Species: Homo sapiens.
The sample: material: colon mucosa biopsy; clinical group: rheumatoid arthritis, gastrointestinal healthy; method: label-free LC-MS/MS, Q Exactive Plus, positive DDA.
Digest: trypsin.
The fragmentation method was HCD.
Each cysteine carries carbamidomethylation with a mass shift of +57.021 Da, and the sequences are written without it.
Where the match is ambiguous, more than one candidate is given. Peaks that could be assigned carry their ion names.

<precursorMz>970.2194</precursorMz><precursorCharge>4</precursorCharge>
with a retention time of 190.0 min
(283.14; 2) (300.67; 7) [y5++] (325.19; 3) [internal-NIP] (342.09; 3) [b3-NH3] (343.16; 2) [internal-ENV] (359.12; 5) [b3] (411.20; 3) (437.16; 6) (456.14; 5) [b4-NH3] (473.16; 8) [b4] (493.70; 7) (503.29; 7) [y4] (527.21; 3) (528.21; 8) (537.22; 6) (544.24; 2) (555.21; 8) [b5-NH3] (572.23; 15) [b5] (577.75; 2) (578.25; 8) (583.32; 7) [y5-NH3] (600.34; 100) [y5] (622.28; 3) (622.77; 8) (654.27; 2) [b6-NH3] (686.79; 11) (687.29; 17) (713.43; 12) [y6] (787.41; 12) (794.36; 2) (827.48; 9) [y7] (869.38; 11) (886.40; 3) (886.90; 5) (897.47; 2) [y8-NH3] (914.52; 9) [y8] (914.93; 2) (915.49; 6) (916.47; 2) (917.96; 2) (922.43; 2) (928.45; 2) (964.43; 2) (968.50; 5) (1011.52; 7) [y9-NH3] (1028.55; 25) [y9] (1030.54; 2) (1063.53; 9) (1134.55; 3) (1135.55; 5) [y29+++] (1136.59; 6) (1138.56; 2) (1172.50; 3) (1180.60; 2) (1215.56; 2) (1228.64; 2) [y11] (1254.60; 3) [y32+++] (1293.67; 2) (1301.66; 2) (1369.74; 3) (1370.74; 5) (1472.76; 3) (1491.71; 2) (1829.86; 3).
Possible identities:
- DNENVVNEYSSELEKHQLYIDETVNSNIPTNLR at M+1, fairly confident
Monoisotopic mass: 3875.8450 Da | Species: Homo sapiens | Precursor neutral mass: 3876.848 Da (M+1 peak)